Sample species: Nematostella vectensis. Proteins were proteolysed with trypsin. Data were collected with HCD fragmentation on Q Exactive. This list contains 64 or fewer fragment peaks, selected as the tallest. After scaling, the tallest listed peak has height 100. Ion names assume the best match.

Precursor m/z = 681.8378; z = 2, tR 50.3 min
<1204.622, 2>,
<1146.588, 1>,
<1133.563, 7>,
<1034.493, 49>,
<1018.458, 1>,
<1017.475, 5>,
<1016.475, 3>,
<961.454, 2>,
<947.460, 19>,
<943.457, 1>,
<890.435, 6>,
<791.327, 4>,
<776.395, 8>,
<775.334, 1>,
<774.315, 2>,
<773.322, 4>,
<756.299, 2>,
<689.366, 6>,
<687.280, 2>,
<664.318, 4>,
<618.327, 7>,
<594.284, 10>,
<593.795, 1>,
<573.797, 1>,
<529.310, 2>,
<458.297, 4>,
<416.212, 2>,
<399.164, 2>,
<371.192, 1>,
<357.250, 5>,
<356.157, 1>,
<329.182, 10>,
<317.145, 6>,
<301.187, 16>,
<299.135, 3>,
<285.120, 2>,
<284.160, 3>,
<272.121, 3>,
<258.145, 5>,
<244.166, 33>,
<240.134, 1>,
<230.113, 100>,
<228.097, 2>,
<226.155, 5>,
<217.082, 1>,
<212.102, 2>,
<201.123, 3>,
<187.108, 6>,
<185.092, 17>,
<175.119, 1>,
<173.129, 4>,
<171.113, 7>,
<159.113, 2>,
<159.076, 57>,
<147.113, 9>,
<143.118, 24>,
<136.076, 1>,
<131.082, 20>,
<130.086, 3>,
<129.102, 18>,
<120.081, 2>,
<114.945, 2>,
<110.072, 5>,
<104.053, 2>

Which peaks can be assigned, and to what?
147.113 y(1) +K, 244.166 y(2) +P, 357.250 y(3) +L, 458.297 y(4) +T, 618.327 y(5) +C(cam), 689.366 y(6) +A, 776.395 y(7) +S, 890.435 y(8) +N, 947.460 y(9) +G, 1034.493 y(10) +S, 1133.563 y(11) +V, 159.076 b(2) +SA, 230.113 b(3) +A, 329.182 b(4) +V, 416.212 b(5) +S, 129.102 y(1)-18, 130.086 y(1)-17, 226.155 y(2)-18, 1016.475 y(10)-18, 1017.475 y(10)-17, 593.795 y(12)-18^2+, 594.284 y(12)-17^2+, 212.102 b(3)-18, 131.082 a(2), 301.187 a(4), 143.118 int. AV-28, 159.113 int. VS-28, 171.113 int. AV, 187.108 int. VS, 240.134 int. AVS-18, 258.145 int. AVS

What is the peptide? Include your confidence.
SAAVSGNSAC(cam)TLPK
Reliability: confident, 99%

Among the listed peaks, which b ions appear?
b2, b3, b4 and b5.